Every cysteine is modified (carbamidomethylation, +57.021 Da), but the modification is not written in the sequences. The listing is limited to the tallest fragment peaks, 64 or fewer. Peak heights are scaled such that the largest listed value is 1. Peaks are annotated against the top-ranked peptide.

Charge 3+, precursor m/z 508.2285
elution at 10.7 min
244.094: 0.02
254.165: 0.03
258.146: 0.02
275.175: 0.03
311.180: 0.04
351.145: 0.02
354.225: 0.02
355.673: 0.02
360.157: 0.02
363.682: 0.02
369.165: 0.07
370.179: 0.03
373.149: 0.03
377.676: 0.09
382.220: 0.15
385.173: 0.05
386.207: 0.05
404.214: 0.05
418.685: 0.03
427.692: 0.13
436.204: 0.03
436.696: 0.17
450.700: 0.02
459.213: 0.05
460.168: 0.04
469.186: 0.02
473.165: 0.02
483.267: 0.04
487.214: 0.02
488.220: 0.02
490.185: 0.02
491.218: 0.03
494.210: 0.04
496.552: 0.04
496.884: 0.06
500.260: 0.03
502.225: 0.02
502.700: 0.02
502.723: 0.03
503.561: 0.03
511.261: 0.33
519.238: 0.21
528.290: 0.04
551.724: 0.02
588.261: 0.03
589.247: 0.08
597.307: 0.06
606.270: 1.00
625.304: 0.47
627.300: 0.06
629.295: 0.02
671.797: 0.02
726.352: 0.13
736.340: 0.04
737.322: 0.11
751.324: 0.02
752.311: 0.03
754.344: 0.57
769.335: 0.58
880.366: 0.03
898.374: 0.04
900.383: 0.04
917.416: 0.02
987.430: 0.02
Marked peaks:
275.175	y2 +QK
404.214	y3 +E
519.238	y4 +D
606.270	y5 +S
769.335	y6 +Y
385.173	y6++
898.374	y7 +E
254.165	b2 +RP
311.180	b3 +G
382.220	b4 +A
511.261	b5 +E
625.304	b6 +N
754.344	b7 +E
377.676	b7++
917.416	b8 +Y
459.213	b8++
502.723	b9++ +S
258.146	y2-NH3
386.207	y3-H2O
588.261	y5-H2O
589.247	y5-NH3
751.324	y6-H2O
752.311	y6-NH3
880.366	y7-H2O
736.340	b7-H2O
737.322	b7-NH3
369.165	b7-NH3++
900.383	b8-NH3
450.700	b8-NH3++
987.430	b9-NH3
494.210	b9-NH3++
551.724	b10-NH3++
354.225	a4
483.267	a5
597.307	a6
726.352	a7
502.225	prec-H2O+++
244.094	int. EN
460.168	int. SDEQ
Peptide call: RPGAENEYSDEQK
P(correct): 0.99
Modified residues: none
Chemical formula: C62H95N19O26
Calculated mass: 1521.6696 Da
Error: -3.9 ppm
Backbone bonds with an ion: 10 of 12
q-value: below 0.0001

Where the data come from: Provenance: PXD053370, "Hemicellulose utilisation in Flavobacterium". The sample comes from Flavobacterium sp. F52. Proteolytic enzyme: trypsin. Acquired on Orbitrap Fusion.